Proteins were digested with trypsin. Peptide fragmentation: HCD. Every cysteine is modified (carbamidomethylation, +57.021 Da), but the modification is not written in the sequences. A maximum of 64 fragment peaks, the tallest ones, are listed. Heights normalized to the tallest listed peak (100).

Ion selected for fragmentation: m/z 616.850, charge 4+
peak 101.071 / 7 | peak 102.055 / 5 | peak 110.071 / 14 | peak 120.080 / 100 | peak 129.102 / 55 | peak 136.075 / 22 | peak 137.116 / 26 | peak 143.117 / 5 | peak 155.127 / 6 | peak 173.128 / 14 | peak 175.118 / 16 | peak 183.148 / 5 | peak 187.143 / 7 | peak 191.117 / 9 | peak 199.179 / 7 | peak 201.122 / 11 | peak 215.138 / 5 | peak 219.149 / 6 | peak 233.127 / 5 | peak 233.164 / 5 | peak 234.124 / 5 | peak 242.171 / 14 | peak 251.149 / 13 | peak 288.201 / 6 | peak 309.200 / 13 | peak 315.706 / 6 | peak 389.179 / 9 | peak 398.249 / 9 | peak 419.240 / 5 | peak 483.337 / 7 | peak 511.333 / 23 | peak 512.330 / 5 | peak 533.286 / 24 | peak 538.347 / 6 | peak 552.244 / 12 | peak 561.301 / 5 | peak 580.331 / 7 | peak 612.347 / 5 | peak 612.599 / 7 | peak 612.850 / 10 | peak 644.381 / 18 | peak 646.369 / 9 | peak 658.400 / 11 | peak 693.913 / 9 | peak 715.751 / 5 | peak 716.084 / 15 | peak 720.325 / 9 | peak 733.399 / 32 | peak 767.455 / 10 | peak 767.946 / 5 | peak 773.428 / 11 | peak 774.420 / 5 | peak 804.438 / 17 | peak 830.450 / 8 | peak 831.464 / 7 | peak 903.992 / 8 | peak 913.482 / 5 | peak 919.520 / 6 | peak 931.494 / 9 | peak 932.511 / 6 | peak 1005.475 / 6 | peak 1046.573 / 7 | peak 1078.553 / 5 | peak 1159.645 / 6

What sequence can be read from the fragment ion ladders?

Precursor at m/z 616.850 and 4+, hence neutral mass 2463.371 Da.

y ions read from the C-terminal end; the starting point is water plus a proton (19.018):
y1 175.118: +156.100 = R
y2 288.201: +113.083 = L/I
y3 419.240: +131.039 = M
y4 533.286: +114.046 = N
y5 646.369: +113.083 = L/I
y6 733.399: +87.030 = S
y7 804.438: +71.039 = A
y9 1046.573: +242.135 = a gap (could be E + L/I, or K + N, in either order)
y10 1159.645: +113.072 = L/I
End of the y ladder to MH+: 1304.73 = a gap, left open

From the N-terminus, the b series, with one proton (1.007) as its origin:
b? 398.249: +397.242 = a gap, left open
b? 511.333: +113.084 = L/I
b? 658.400: +147.067 = F
b? 773.428: +115.028 = maybe D
b? 830.450: +57.022 = G
b? 931.494: +101.044 = T
b? 1078.553: +147.059 = F

Between the cleavages of b 1078.553 and y 1159.645, by the precursor mass: 227.19 = a gap, left open

The steps fix (397.242 Da)LF(115.028 Da)GTF(227.19 Da)L(242.135 Da)ASLNMLR, where a mass stands for residues that they leave open. I and L are not distinguished.

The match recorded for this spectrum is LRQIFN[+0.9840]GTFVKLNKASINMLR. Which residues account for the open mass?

Gap 397.242 -> LRQ (397.244)
Gap 115.028 -> N[+0.9840] (115.027)
Gap 227.19 -> VK (227.163)
Gap 242.135 -> NK (242.138)
Its calculated mass is 2463.378 Da, and the precursor gives 2463.371.

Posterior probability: 99%
Peak identities:
101.071,imm(Q)
120.080,imm(F)
173.128,int. SI-CO
175.118,y1
191.117,b3-NH3²⁺
201.122,int. SI
288.201,y2
398.249,b3
419.240,y3
483.337,a4
511.333,b4
533.286,y4
580.331,y10²⁺
612.347,prec-H2O⁴⁺
612.599,prec-NH3⁴⁺
612.850,prec-NH3⁴⁺ 13C
644.381,y11²⁺
646.369,y5
658.400,b5
693.913,y12²⁺
733.399,y6
767.455,y13²⁺
773.428,b6
804.438,y7
830.450,b7
903.992,y16²⁺
913.482,b8-H2O
931.494,b8
1046.573,y9
1078.553,b9
1159.645,y10